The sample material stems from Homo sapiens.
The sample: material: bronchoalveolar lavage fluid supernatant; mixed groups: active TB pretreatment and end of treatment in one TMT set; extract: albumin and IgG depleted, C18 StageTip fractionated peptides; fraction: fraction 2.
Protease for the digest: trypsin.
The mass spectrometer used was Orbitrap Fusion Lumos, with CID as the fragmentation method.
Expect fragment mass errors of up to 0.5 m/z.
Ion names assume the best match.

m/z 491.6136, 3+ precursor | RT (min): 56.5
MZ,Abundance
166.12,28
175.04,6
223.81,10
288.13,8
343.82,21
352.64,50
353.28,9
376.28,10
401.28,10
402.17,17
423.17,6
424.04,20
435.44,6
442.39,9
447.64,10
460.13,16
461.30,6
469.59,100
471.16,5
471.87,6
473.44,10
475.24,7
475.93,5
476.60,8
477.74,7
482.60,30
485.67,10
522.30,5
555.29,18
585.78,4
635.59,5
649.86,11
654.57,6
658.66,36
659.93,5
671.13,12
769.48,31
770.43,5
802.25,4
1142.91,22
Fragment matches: 175.04 (y1 +R); 166.12 (y2(2+) +R); 223.81 (y3(2+) +D); 288.13 (y4(2+) +E); 352.64 (y5(2+) +E); 460.13 (y7(2+) +VD); 442.39 (b2 +[+229.1629]-LV); 555.29 (b3 +L); 654.57 (b4 +V); 769.48 (b5 +D); 649.86 (b9(2+)); 343.82 (y5-18(2+)); 401.28 (y6-18(2+)); 376.28 (b5-18(2+)); 485.67 (precursor-18(3+)); 770.43 (b5+i)
Hits:
* [+229.1629]-LVLVDEEDRR	near certain, 99%
Modifications: a TMT 6/10/11-plex tag on the N-terminus | Calculated monoisotopic mass: 1471.8197 Da | Mass error: -0.5 ppm | Explained intensity: 42% | Backbone bonds with an ion: 8 of 9 | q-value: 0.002 | Cleavage: one end was not made by the enzyme | Order taken from the database: L1-V2